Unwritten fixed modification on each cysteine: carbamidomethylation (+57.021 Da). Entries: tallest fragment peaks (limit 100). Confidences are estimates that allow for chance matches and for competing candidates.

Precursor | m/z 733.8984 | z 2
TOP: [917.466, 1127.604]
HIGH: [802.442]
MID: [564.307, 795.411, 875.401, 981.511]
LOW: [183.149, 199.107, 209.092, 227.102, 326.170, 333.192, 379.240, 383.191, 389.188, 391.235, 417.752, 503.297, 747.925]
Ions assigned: 333.19 -> y2, 503.30 -> y4, 802.44 -> y7, 917.47 -> y8, 1127.60 -> y10, 564.31 -> y10^2+, 227.10 -> b2, 209.09 -> b2-18, 199.11 -> a2, 326.17 -> internal PID, 383.19 -> internal PIDG
Candidates, best first: {"EPIPIDGLEGLWK": "confident"}
Formula: C69H107N15O20
Theoretical neutral mass: 1465.7817 Da
Precursor mass error: +0.4 ppm
Cleavages seen: 6 of 12
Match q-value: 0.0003

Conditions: Enzyme used for proteolysis: trypsin. Instrument: Q Exactive.